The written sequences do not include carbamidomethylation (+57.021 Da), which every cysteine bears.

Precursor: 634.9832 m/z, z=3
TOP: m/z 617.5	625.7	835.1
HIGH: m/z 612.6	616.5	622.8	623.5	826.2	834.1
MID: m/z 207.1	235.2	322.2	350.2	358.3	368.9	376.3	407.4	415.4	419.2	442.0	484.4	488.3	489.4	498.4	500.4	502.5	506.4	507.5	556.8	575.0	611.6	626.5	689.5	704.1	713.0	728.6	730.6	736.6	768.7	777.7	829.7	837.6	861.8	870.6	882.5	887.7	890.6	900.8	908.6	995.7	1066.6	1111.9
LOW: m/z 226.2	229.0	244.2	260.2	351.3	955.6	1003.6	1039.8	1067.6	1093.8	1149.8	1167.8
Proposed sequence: none found

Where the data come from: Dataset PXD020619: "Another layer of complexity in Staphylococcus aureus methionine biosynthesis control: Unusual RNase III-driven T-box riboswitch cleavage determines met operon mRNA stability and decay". Species of origin: Staphylococcus aureus subsp. aureus str. Newman. Sample details: strain: Newman; material: cells; medium: chemically defined medium without methionine; treatment: methionine addition after methionine deprivation; dose: 10 mM methionine. Cleaved with trypsin. MS2 resolution: low (0.5 m/z tolerance).